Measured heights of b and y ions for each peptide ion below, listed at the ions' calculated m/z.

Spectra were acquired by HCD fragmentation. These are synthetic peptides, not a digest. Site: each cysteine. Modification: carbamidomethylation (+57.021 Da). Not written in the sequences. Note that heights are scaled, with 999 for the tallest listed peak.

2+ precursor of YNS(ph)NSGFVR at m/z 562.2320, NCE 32
175.1190: 649 [y1+]; 274.1874: 390 [y2+]; 278.1135: 599 [b2+]; 340.1797: 20 [y6++]; 421.2558: 290 [y3+]
445.1119: 50 [b3+]; 478.2773: 999 [y4+]; 480.7004: 40 [y8++]; 565.3093: 989 [y5+]; 679.3522: 759 [y6+]
846.3506: 589 [y7+]; 960.3935: 210 [y8+]

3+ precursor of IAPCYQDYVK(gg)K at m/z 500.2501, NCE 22
147.1128: 20 [y1+]; 185.1284: 160 [b2+]; 326.1949: 20 [y4++]; 389.2507: 70 [y2+]; 442.2119: 30 [b4+]
488.3191: 80 [y3+]; 529.2693: 10 [y7++]; 605.2752: 30 [b5+]; 609.2846: 20 [y8++]; 651.3824: 60 [y4+]
657.8110: 999 [y9++]; 693.3295: 110 [y10++]; 766.4094: 90 [y5+]; 848.3607: 40 [b7+]; 894.4680: 20 [y6+]
1057.5312: 20 [y7+]; 1217.5619: 10 [y8+]

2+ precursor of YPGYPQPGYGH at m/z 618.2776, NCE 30
156.0768: 210 [y1+]; 213.0982: 170 [y2+]; 261.1234: 110 [b2+]; 318.1448: 609 [b3+]; 376.1616: 40 [y3+]
378.1772: 110 [y7++]; 433.1830: 30 [y4+]; 459.7089: 60 [y8++]; 481.2082: 240 [b4+]; 530.2358: 999 [y5+]
536.7460: 549 [y10++]; 658.2944: 20 [y6+]; 706.3195: 90 [b6+]; 755.3471: 839 [y7+]; 860.3937: 30 [b8+]
918.4105: 60 [y8+]; 975.4319: 180 [y9+]; 1023.4570: 20 [b9+]; 1072.4846: 40 [y10+]; 1080.4785: 50 [b10+]

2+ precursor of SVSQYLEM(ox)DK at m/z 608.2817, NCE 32
147.1128: 230 [y1+]; 187.1077: 859 [b2+]; 262.1397: 100 [y2+]; 274.1397: 120 [b3+]; 409.1751: 300 [y3+]
515.2315: 40 [y8++]; 538.2177: 430 [y4+]; 565.2617: 40 [b5+]; 651.3018: 539 [y5+]; 814.3651: 999 [y6+]
942.4237: 120 [y7+]; 954.4237: 90 [b8+]; 1029.4557: 889 [y8+]

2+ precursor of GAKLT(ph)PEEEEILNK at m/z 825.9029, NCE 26
147.1128: 70 [y1+]; 257.1608: 90 [b3+]; 261.1557: 260 [y2+]; 370.2449: 240 [b4+]; 374.2398: 170 [y3+]
487.3239: 80 [y4+]; 551.2589: 260 [b5+]; 582.7446: 20 [b10++]; 616.3665: 40 [y5+]; 639.2867: 40 [b11++]
745.4091: 60 [y6+]; 752.8502: 20 [b13++]; 761.8737: 170 [y12++]; 797.3922: 20 [y13++]; 874.4517: 50 [y7+]
906.3969: 40 [b8+]; 1003.4942: 30 [y8+]; 1035.4395: 30 [b9+]; 1100.5470: 999 [y9+]; 1164.4821: 90 [b10+]
1277.5660: 130 [b11+]; 1281.5610: 90 [y10+]; 1390.6501: 110 [b12+]; 1394.6450: 100 [y11+]; 1504.6931: 40 [b13+]

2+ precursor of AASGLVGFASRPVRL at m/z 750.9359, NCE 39
143.0815: 999 [b2+]; 230.1135: 214 [b3+]; 287.1350: 999 [b4+]; 288.2030: 143 [y2+]; 400.2191: 928 [b5+]
484.3242: 928 [y4+]; 499.2875: 143 [b6+]; 501.7958: 143 [y9++]; 551.3300: 357 [y10++]; 556.3090: 71 [b7+]
607.8720: 71 [y11++]; 636.3828: 214 [y12++]; 679.8988: 428 [y13++]; 685.3886: 785 [b14++]; 715.4174: 214 [y14++]
798.4944: 143 [y7+]; 945.5629: 71 [y8+]; 1002.5844: 500 [y9+]; 1017.5476: 285 [b11+]; 1101.6527: 357 [y10+]
1213.6688: 71 [b13+]

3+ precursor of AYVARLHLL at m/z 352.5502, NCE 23
132.1019: 50 [y1+]; 235.1077: 100 [b2+]; 245.1860: 150 [y2+]; 361.7372: 80 [y6++]; 382.2449: 30 [y3+]
406.2323: 30 [b7++]; 411.2714: 999 [y7++]; 492.8031: 619 [y8++]; 651.4301: 20 [y5+]; 674.3984: 10 [b6+]
722.4672: 170 [y6+]; 811.4573: 10 [b7+]; 821.5356: 30 [y7+]

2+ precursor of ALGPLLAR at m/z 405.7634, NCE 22
175.1190: 20 [y1+]; 185.1284: 350 [b2+]; 242.1499: 80 [b3+]; 246.1561: 50 [y2+]; 285.1921: 290 [y5++]
313.7029: 460 [y6++]; 359.2401: 90 [y3+]; 370.2449: 80 [y7++]; 472.3242: 80 [y4+]; 569.3770: 150 [y5+]
626.3984: 999 [y6+]; 739.4825: 20 [y7+]